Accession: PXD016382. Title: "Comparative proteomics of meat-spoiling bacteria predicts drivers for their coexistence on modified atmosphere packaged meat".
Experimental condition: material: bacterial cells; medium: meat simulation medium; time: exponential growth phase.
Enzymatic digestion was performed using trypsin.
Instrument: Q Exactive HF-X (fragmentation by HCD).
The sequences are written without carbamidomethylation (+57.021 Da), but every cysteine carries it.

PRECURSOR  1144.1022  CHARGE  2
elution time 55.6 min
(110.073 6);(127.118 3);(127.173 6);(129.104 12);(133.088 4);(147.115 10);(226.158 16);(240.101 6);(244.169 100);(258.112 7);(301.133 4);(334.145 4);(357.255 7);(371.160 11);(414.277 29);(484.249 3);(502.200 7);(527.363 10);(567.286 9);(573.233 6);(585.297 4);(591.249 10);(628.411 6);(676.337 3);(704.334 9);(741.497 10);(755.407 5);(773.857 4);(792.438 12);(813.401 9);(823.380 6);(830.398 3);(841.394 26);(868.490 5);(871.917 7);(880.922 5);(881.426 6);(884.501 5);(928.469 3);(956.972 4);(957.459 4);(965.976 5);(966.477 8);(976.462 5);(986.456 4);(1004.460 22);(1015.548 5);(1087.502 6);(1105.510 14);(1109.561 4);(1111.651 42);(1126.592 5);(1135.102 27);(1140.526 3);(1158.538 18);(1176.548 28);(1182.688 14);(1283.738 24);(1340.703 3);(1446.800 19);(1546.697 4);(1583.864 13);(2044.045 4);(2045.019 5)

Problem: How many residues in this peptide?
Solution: Residue count: 21.

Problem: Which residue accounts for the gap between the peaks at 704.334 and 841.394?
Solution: Gap: 137.060 | Match: histidine (H) | Residue mass: 137.059

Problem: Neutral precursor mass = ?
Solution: (m/z − 1.00728) × 2 = 2286.190 Da.

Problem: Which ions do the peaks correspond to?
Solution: 147.115 -> y1, 244.169 -> y2, 357.255 -> y3, 414.277 -> y4, 527.363 -> y5, 628.411 -> y6, 741.497 -> y7, 1111.651 -> y11, 1182.688 -> y12, 1283.738 -> y13, 1446.800 -> y14, 1583.864 -> y15, 792.438 -> y15 2+, 884.501 -> y17 2+, 1015.548 -> y19 2+, 258.112 -> b2, 591.249 -> b5, 704.334 -> b6, 841.394 -> b7, 1004.460 -> b8, 1105.510 -> b9, 1176.548 -> b10, 1546.697 -> b14, 773.857 -> b14 2+, 830.398 -> b15 2+, 880.922 -> b16 2+, 965.976 -> b18 2+, 2044.045 -> b19, 129.104 -> y1-H2O, 226.158 -> y2-H2O, 240.101 -> b2-H2O, 502.200 -> b4-H2O, 573.233 -> b5-H2O, 823.380 -> b7-H2O, 986.456 -> b8-H2O, 1087.502 -> b9-H2O, 1158.538 -> b10-H2O, 871.917 -> b16-H2O 2+, 956.972 -> b18-H2O 2+, 957.459 -> b18-NH3 2+, 676.337 -> a6, 813.401 -> a7, 976.462 -> a8, 1135.102 -> precursor-H2O 2+, 301.133 -> internal HY, 334.145 -> internal FDA, 371.160 -> internal PGTD, 484.249 -> internal PGTDL, 585.297 -> internal PGTDLT, 110.073 -> immonium H, 881.426 -> b16 2+ iso1, 966.477 -> b18 2+ iso1

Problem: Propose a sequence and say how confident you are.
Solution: EQFDALHYTAPGTDLTIGLPK (confidence 99%)

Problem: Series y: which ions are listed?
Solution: y1, y2, y3, y4, y5, y6, y7, y11, y12, y13, y14, y15, y17 and y19.

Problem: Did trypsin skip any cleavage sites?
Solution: There are none.

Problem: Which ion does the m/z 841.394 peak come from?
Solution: The peak at m/z 841.394 comes from b7, that is, the first 7 residues (EQFDALH), charge 1+.